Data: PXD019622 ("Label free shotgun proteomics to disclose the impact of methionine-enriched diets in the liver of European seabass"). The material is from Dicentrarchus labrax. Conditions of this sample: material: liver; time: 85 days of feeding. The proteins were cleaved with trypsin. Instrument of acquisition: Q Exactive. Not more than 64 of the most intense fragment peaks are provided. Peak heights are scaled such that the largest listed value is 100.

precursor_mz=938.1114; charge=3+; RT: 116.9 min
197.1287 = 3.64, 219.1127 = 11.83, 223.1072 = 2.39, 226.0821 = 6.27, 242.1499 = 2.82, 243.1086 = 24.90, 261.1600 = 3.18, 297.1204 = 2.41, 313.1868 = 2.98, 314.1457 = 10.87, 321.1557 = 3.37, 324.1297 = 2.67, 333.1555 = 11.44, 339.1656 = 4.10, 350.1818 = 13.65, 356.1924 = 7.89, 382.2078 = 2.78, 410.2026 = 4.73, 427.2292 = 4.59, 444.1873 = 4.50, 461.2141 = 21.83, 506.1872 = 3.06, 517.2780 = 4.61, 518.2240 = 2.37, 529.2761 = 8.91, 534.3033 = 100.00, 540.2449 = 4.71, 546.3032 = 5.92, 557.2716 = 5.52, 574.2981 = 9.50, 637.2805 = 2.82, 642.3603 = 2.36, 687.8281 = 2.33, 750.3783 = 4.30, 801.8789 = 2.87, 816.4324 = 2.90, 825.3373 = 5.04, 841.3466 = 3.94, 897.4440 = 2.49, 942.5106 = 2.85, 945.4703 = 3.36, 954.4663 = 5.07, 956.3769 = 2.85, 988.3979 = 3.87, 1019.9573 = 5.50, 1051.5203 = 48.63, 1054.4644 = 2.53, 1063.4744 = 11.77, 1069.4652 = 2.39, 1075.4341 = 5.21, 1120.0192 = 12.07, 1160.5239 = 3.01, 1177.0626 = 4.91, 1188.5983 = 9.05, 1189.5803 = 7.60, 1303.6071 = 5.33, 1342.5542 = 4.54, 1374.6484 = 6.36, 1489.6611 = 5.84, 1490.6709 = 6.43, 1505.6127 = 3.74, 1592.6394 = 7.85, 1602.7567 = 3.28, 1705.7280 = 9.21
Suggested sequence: FANQILSYGSELDADHPGFTDPVYR [confident, 99%]
Mods: none
Chemical formula: C127H182N32O41
Precursor mass error: -0.6 ppm
Share of listed intensity explained: 71%
Bonds covered: 15 of 24
Protein: Phenylalanine-4-hydroxylase (pah, A0A8C4NXA4)
Protein positions: 139-163
Protein's organism: Dicentrarchus labrax
Precursor neutral mass: 2811.312 Da
Matched peaks: 197.1287 = int PV | 219.1127 = b(2) | 242.1499 = int QI | 243.1086 = int NQ | 314.1457 = int ANQ | 321.1557 = y(2)-NH3 | 324.1297 = int ADH | 333.1555 = b(3) | 356.1924 = int NQI | 427.2292 = int ANQI | 444.1873 = b(4)-NH3 | 461.2141 = b(4) | 517.2780 = y(4)-NH3 | 518.2240 = int PGFTD | 534.3033 = y(4) | 546.3032 = a(5) | 557.2716 = b(5)-NH3 | 574.2981 = b(5) | 687.8281 = y(12)++ | 750.3783 = y(6) | 801.8789 = y(14)++ | 897.4440 = y(7) | 954.4663 = y(8) | 1019.9573 = y(18)++ | 1051.5203 = y(9) | 1054.4644 = y(19)-H2O++ | 1063.4744 = y(19)++ | 1120.0192 = y(20)++ | 1303.6071 = y(11) | 1374.6484 = y(12) | 1489.6611 = y(13) | 1490.6709 = y(13) M+1 | 1602.7567 = y(14)